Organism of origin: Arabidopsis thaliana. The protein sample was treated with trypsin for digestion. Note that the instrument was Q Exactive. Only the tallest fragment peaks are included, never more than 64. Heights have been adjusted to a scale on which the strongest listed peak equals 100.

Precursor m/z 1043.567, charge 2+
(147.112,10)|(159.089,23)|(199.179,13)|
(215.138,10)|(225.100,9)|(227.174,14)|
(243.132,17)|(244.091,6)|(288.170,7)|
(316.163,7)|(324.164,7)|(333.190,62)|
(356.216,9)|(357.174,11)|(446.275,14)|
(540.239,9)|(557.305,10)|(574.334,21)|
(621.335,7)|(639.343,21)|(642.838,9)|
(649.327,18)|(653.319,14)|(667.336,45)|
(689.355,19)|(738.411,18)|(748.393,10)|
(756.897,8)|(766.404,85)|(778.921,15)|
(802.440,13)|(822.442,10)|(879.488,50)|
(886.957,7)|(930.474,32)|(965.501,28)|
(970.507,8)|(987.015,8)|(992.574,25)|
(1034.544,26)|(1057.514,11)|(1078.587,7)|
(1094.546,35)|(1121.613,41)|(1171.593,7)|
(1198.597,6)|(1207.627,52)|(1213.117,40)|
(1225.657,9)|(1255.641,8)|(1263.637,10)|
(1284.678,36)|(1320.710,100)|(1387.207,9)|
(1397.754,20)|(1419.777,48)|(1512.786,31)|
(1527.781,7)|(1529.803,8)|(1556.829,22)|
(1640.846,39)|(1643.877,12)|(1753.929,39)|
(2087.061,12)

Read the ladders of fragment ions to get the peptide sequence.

The precursor sits at m/z 1043.567 with charge 2+, so the neutral mass is 2085.119 Da.

y ladder from the C-terminus, baseline water + proton = 19.018:
y1 147.112: +128.094 = K
y2 333.190: +186.078 = W
y3 446.275: +113.085 = L/I
y4 574.334: +128.059 = Q
y5 689.355: +115.021 = D
y6 802.440: +113.085 = L/I
y7 965.501: +163.061 = Y
y8 1094.546: +129.045 = E
y9 1207.627: +113.081 = L/I
y10 1320.710: +113.083 = L/I
y11 1419.777: +99.067 = V
y12 1556.829: +137.052 = H
y13 1643.877: +87.048 = S
Whole peptide (MH+) minus the last y ion: 442.25 = a gap, not read here

b ladder (N-terminus first), start = proton (1.007):
b2 227.174: +226.167 = a mass that would fit L/I + L/I
b? 667.336: +440.162 = a gap, not read here
b? 766.404: +99.068 = V
b? 879.488: +113.084 = L/I
b? 992.574: +113.086 = L/I
b? 1121.613: +129.039 = E
b? 1284.678: +163.065 = Y
b? 1397.754: +113.076 = L/I
b? 1512.786: +115.032 = D
b? 1640.846: +128.060 = Q
b? 1753.929: +113.083 = L/I
What is left from the last b ion to MH+ less water: 314.19 = possibly K + W (order not shown)

Joining the ladders at b 227.174 and y 1643.877: 216.08 = possibly C + L/I, or D + T, or E + S (order not shown)

From these steps alone: {226.167}{216.08}SHVLLEYLDQLWK. I and L are not distinguished.

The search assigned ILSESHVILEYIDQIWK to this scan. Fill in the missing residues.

- IL: calculated 226.168, observed 226.167
- SE: calculated 216.075, observed 216.08
Total: 2085.115 Da calculated, 2085.119 Da from the precursor.

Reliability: confident, 99%
Assignments: y10 1320.71, b7 766.40, y2 333.19, y9 1207.63, b8 879.49, y11 1419.78, b6 667.34, b10 1121.61, b14 1640.85, b15 1753.93, b11 1284.68, y8 1094.55, y15^2 930.47, b13 1512.79, y7 965.50, precursor-H2O^2 1034.54, b9 992.57, immonium W 159.09, y12 1556.83, a6 639.34, y4 574.33, b12 1397.75, y5 689.36, a7 738.41, b6-H2O 649.33, internal LE 243.13, y12^2 778.92, y3 446.28, b2 227.17, a2 199.18, y6 802.44, y13 1643.88, internal IDQ 357.17, y1 147.11, b7-H2O 748.39, y4-NH3 557.31, internal LE-CO 215.14, y13^2 822.44, b11^2 642.84, internal ILE 356.22, b13^2 756.90, y16^2 987.02, b16^2 970.51, y2-NH3 316.16, internal SHV 324.16, y14^2 886.96, internal DQ 244.09